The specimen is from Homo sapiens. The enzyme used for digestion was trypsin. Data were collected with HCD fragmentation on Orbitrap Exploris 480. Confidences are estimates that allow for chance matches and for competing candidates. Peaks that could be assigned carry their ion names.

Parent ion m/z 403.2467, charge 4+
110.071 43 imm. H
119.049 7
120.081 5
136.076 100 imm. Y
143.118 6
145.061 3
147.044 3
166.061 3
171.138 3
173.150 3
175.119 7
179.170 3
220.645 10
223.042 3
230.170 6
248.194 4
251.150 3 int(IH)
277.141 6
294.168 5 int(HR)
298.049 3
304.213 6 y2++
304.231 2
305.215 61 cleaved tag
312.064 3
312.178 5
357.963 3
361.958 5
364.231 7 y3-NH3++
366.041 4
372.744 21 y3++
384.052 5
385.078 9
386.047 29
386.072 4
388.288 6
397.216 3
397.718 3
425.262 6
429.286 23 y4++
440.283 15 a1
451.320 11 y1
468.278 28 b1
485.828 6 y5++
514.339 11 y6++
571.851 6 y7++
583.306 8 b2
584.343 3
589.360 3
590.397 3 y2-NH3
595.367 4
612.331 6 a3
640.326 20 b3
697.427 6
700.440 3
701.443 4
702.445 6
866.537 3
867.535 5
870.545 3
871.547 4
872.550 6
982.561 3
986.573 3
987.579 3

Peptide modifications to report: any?
Yes; a TMTpro tag on the N-terminus, deamidation on N2 and a TMTpro tag on K8.

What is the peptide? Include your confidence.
{"[TMTpro]-YN[Deamidated]GLIHRK[TMTpro]": "99%"}

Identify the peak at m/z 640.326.
At m/z 640.326: b3, corresponding to the first 3 residues (YNG), charge 1+.

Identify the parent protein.
Large ribosomal subunit protein eL28 (RPL28, P46779), residues 40 to 47.

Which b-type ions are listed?
b1, b2 and b3.